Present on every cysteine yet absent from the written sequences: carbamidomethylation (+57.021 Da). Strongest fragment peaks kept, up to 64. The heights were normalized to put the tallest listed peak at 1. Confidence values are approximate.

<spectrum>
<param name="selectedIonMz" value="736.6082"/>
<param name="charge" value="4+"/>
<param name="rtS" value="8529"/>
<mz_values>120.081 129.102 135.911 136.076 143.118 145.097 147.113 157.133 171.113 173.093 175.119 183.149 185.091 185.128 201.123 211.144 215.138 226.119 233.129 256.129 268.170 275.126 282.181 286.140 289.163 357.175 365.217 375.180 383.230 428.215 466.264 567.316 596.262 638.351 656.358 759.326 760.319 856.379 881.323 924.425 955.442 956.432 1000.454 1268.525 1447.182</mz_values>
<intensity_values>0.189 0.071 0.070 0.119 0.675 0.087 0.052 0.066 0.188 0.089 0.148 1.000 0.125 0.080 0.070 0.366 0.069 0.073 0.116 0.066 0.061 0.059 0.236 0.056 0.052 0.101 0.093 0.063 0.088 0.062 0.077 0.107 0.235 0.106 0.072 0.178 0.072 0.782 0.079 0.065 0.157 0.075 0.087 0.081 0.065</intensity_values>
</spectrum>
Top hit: GIPIATTTAVALVEHHDM(ox)DVPYCFNR, probability 90%
Mods: oxidation on M18
Chemical formula: C129H199N35O40S2
Mass error: -0.6 ppm
Matched intensity: 71%
Source protein: Orotate phosphoribosyltransferase (pyrE, B4F0W4)
Position in protein: 74-99
Species: Proteus mirabilis
Residues whose order the peaks leave open: G1-I2, I4-D19, C23-F24
Peak annotations: internal-IP-CO (183.149) | y6+ (856.379) | a2+ (143.118) | internal-IP (211.144) | internal-PIA (282.181) | y4+ (596.262) | Imm-F (120.081) | b2+ (171.113) | y5+ (759.326) | y7+ (955.442) | y1+ (175.119) | Imm-Y (136.076) | internal-AT (173.093) | internal-PIAT (383.230) | internal-AT-CO (145.097) | internal-IA (185.128) | internal-IA-CO (157.133) | b3+ (268.170) | internal-HH (275.126) | y2+ (289.163)

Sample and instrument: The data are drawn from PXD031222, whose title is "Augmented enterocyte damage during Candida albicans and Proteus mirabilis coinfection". Species listed for the study: Candida albicans and Proteus mirabilis HI4320. Sample details: strain: HI4320; medium: KBM cell culture medium; treatment: none (unconditioned medium); time: 5 h. The protein sample was treated with trypsin for digestion. Run on Q Exactive HF.